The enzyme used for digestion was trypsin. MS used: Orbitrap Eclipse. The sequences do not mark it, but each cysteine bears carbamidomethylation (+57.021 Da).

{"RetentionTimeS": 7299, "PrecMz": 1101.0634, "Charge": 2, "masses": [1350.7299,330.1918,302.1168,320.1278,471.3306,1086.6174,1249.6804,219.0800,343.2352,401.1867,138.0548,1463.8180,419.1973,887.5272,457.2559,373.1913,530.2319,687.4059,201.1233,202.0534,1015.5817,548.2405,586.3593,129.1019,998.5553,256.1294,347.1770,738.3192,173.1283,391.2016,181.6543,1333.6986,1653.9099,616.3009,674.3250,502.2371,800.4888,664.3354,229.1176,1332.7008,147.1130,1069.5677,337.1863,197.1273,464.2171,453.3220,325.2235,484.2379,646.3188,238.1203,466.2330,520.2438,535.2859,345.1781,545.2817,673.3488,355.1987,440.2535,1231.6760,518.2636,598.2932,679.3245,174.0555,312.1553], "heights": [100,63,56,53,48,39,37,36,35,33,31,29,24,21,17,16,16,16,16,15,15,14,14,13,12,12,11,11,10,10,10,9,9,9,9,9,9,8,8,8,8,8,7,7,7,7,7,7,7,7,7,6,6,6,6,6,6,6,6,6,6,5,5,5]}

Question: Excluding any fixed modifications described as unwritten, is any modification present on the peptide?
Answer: Yes, the peptide has oxidation on M2 and oxidation to kynurenine on W6.

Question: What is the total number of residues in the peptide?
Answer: It has 19 residues.

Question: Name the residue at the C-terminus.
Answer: Lysine (K).

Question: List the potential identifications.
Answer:
* AM[Oxidation]TVEW[Trp->Kynurenin]ITYAQSLTDKPVK, probability 90%

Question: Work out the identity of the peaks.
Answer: 129.1019 -> y1-H2O+; 147.1130 -> y1+; 173.1283 -> int. TV-CO; 197.1273 -> int. PV; 201.1233 -> int. TV; 219.0800 -> b2+; 229.1176 -> int. VE; 256.1294 -> b3-CH4SO+; 302.1168 -> b3-H2O+; 320.1278 -> b3+; 325.2235 -> y3-H2O+; 343.2352 -> y3+; 345.1781 -> int. TDK; 355.1987 -> b4-CH4SO+; 391.2016 -> a4+; 401.1867 -> b4-H2O+; 419.1973 -> b4+; 440.2535 -> int. DKPV; 453.3220 -> y4-H2O+; 464.2171 -> int. TYAQ; 471.3306 -> y4+; 484.2379 -> b5-CH4SO+; 520.2438 -> a5+; 530.2319 -> b5-H2O+; 548.2405 -> b5+; 586.3593 -> y5+; 687.4059 -> y6+; 738.3192 -> b6+; 800.4888 -> y7+; 887.5272 -> y8+; 998.5553 -> y9-NH3+; 1015.5817 -> y9+; 1086.6174 -> y10+; 1231.6760 -> y11-H2O+; 1249.6804 -> y11+; 1333.6986 -> y12-NH3+; 1350.7299 -> y12+; 1463.8180 -> y13+; 1653.9099 -> y14+

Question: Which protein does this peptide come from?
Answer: 5-methyltetrahydropteroyltriglutamate--homocysteine methyltransferase (metE, P9WK07), residues 537 to 555.

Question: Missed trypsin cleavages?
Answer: No, none.